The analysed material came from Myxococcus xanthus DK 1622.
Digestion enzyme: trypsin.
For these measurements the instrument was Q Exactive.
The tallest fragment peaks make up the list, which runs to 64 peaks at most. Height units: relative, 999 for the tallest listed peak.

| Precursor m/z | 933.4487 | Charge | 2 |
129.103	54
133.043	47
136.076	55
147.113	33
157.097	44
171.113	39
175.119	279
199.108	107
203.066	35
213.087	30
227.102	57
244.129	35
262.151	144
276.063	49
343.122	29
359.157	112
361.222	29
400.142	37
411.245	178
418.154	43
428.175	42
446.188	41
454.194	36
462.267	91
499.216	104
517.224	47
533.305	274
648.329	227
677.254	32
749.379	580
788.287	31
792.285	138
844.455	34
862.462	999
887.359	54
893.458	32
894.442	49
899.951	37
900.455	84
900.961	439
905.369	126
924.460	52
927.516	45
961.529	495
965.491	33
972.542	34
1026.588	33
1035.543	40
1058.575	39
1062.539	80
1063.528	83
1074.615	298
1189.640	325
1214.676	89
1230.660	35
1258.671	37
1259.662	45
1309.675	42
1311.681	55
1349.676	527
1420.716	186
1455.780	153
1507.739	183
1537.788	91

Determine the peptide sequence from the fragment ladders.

Precursor m/z = 933.4487, charge = 2+, neutral mass = 1864.883 Da.

From the C-terminus, the y series, with water plus one proton (19.018) as its origin:
y1 175.119: +156.101 = R
y2 262.151: +87.032 = S
y3 361.222: +99.071 = V
y4 462.267: +101.045 = T
y5 533.305: +71.038 = A
y6 648.329: +115.024 = D
y7 749.379: +101.050 = T
y8 862.462: +113.083 = L/I
y9 961.529: +99.067 = V
y10 1074.615: +113.086 = L/I
y11 1189.640: +115.025 = D
y12 1349.676: +160.036 = C(+57.02)
y13 1420.716: +71.040 = A
y14 1507.739: +87.023 = S
Remaining mass between the last y ion and MH+: 358.15 = a stretch of undetermined residues

b fragments, read from the N-terminus, starting with one proton (1.007):
b? 157.097: +156.090 = possibly R, or G + V (order not shown)
b? 244.129: +87.032 = S
b? 359.157: +115.028 = D
b? 446.188: +87.031 = S
b? 517.224: +71.036 = A
b? 677.254: +160.030 = C(+57.02)
b? 792.285: +115.031 = D
b? 905.369: +113.084 = L/I

Putting the steps together: (156.090 Da)SDSAC(cam)DLVLTDATVSR. This is not a full sequence. I and L are not distinguished.

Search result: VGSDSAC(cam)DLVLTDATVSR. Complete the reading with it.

VG weighs 156.090, for the gap of 156.090.
The peptide's calculated mass is 1864.884 Da.

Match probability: 0.99
Ion assignments:
- 175.119: y1
- 262.151: y2
- 361.222: y3
- 462.267: y4
- 533.305: y5
- 648.329: y6
- 749.379: y7
- 862.462: y8
- 961.529: y9
- 1074.615: y10
- 1189.640: y11
- 1349.676: y12
- 1420.716: y13
- 1507.739: y14
- 157.097: b2
- 244.129: b3
- 359.157: b4
- 446.188: b5
- 517.224: b6
- 677.254: b7
- 792.285: b8
- 905.369: b9
- 844.455: y8-H2O
- 428.175: b5-H2O
- 499.216: b6-H2O
- 887.359: b9-H2O
- 129.103: a2
- 203.066: internal SD
- 276.063: internal C(cam)D
- 133.043: immonium C(cam)